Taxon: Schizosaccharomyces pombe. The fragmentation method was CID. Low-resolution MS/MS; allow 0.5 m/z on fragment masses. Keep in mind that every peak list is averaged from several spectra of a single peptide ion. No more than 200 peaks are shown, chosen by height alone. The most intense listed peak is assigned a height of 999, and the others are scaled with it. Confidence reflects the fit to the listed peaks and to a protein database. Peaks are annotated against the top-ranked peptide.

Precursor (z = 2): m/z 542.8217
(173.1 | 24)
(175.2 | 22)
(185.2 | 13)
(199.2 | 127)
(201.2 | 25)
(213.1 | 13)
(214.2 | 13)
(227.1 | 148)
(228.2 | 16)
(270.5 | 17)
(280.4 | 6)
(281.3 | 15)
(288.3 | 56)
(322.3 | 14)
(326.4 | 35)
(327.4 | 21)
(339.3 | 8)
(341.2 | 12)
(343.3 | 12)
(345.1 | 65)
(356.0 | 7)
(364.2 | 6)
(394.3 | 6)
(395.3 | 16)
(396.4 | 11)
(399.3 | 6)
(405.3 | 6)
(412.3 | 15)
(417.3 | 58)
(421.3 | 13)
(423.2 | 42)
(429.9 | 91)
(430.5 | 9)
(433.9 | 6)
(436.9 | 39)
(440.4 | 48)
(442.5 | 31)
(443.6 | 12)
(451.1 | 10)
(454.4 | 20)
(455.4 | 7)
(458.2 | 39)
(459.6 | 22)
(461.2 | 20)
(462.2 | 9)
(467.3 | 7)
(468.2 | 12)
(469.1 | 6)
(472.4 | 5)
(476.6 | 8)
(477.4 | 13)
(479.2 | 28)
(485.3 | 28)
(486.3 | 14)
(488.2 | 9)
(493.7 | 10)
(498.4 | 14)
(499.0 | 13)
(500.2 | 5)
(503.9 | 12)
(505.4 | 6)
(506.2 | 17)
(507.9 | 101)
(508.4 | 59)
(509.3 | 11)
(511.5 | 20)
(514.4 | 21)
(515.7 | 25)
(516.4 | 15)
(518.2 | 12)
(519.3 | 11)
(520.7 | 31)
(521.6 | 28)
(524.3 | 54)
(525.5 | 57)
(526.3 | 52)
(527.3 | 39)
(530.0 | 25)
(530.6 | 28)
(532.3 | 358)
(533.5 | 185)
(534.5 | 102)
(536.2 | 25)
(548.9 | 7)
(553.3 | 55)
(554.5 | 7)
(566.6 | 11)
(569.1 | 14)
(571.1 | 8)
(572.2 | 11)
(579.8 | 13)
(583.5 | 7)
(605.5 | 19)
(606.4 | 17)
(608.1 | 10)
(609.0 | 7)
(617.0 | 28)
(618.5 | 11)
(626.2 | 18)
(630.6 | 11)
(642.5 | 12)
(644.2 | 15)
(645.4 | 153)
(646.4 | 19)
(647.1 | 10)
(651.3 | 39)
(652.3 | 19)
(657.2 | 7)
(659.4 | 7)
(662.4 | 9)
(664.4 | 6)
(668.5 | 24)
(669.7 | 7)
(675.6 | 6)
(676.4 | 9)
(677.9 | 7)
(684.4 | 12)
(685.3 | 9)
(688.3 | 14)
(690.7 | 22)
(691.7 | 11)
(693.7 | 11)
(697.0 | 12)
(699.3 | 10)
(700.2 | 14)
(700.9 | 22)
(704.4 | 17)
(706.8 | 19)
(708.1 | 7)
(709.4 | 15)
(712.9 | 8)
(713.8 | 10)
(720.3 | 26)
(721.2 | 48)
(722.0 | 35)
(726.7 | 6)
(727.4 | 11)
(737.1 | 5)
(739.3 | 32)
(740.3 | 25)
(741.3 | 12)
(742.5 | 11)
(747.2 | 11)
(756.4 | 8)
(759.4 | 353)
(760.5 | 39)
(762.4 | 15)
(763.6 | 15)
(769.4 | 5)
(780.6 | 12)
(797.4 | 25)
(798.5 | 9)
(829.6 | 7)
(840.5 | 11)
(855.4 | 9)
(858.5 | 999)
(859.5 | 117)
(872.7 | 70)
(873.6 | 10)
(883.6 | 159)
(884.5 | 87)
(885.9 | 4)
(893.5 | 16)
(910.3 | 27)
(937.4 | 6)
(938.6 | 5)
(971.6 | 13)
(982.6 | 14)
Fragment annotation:
y1 175.2
a2 199.2
b2 227.1
y2 288.3
b3 326.4
y3 417.3
b4-NH3 423.2
y7^2 429.9
b4 440.4
y4 532.3
b5 553.3
y5 645.4
y5+i 646.4
b6 668.5
y6 759.4
y6+i 760.5
b7 797.4
b7+i 798.5
y7 858.5
y7+i 859.5
Best candidate: LIVNIDELR
Probability correct: 99%
Intensity explained: 48%; Protein's organism: Schizosaccharomyces pombe